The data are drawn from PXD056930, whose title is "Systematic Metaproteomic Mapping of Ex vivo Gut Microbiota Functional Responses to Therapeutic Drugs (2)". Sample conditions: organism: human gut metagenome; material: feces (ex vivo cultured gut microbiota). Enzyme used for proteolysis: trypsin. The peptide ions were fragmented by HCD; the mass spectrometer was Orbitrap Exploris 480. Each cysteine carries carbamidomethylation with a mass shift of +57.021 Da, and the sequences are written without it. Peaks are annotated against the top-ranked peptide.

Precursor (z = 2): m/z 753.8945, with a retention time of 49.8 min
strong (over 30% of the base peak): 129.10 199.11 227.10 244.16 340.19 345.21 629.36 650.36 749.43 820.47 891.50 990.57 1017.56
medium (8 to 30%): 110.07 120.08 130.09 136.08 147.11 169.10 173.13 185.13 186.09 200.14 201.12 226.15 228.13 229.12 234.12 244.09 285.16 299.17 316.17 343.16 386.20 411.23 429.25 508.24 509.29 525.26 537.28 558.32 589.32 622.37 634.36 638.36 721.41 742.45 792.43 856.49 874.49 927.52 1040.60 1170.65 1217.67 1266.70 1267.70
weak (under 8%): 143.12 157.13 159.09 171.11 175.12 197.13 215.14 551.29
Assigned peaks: 120.08 (Imm-F), 129.10 (y1-H2O), 130.09 (y1-NH3), 147.11 (y1), 201.12 (a2), 229.12 (b2), 343.16 (b3), 509.29 (y9 2+), 589.32 (y5), 1017.56 (y9)
Possible peptides:
* VENFPAFILVDDK | 0.90
PTMs: none | Formula: C71H107N15O21 | Calculated mass: 1505.7766 Da | Intensity explained: 17% | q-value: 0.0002 | Observed mass: 1505.774 Da | Order taken from the database: V1-E2, P5-I8, L9-D12
Probable second peptide in the scan: VSVNHLVAAVPELANIANVTPK [z=3] - 244.16 (y2), 345.21 (y3), 537.28 (b5), 558.32 (y5), 629.36 (y6), 650.36 (b6), 749.43 (b7), 820.47 (b8), 856.49 (y8), 891.50 (b9), 927.52 (y9), 990.57 (b10), 1040.60 (y10), 1266.70 (y12)